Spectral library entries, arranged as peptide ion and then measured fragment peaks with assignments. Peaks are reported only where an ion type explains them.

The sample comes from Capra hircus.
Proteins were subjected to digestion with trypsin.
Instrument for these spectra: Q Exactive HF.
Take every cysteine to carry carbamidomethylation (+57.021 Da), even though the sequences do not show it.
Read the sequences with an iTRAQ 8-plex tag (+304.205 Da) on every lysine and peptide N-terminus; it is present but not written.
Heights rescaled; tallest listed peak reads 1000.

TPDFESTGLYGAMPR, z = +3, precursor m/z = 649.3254
#1 102.055[423] = immonium E
#2 136.076[835] = immonium Y
#3 175.119[232] = y1
#4 213.087[311] = internal PD
#5 221.092[139] = internal YG
#6 255.145[711] = y2-17
#7 272.172[352] = y2
#8 277.119[124] = internal FE
#9 292.130[236] = internal YGA
#10 305.211[117] = cleaved tag
#11 360.154[106] = internal PDF
#12 386.184[116] = y3-17
#13 403.211[156] = y3
#14 406.256[1000] = b1
#15 474.248[213] = y4
#16 489.196[110] = internal PDFE
#17 531.271[953] = y5
#18 600.328[115] = b3-18
#19 618.335[991] = b3
#20 694.334[857] = y6
#21 737.414[109] = a4
#22 765.403[394] = b4
#23 807.419[173] = y7
#24 864.436[464] = y8
#25 894.454[199] = b5
#26 965.483[151] = y9
#27 1052.518[201] = y10
#28 1139.547[119] = b8
P(correct): 0.99

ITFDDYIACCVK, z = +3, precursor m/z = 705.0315
#1 133.043[323] = immonium C(cam)
#2 136.076[996] = immonium Y
#3 305.208[194] = cleaved tag
#4 390.297[67] = a1
#5 418.292[625] = b1
#6 451.314[608] = y1
#7 479.176[60] = internal TFDD
#8 501.331[96] = b2-18
#9 519.341[160] = b2
#10 550.382[251] = y2
#11 666.411[60] = b3
#12 710.416[163] = y3
#13 781.435[142] = b4
#14 870.444[96] = y4
#15 896.463[1000] = b5
#16 941.477[96] = y5
#17 1031.533[144] = a6
#18 1059.525[437] = b6
P(correct): 0.99

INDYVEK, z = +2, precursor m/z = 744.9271
#1 136.076[289] = immonium Y
#2 230.077[95] = internal ND
#3 305.209[320] = cleaved tag
#4 390.298[169] = a1
#5 393.140[135] = internal NDY
#6 418.293[666] = b1
#7 451.314[399] = y1
#8 532.336[243] = b2
#9 562.345[90] = y2-18
#10 580.357[272] = y2
#11 647.363[1000] = b3
#12 679.426[129] = y3
#13 782.432[192] = a4
#14 810.426[454] = b4
#15 842.489[173] = y4
#16 881.498[71] = a5
#17 909.495[203] = b5
#18 1038.534[154] = b6
#19 1071.557[133] = y6
P(correct): 0.99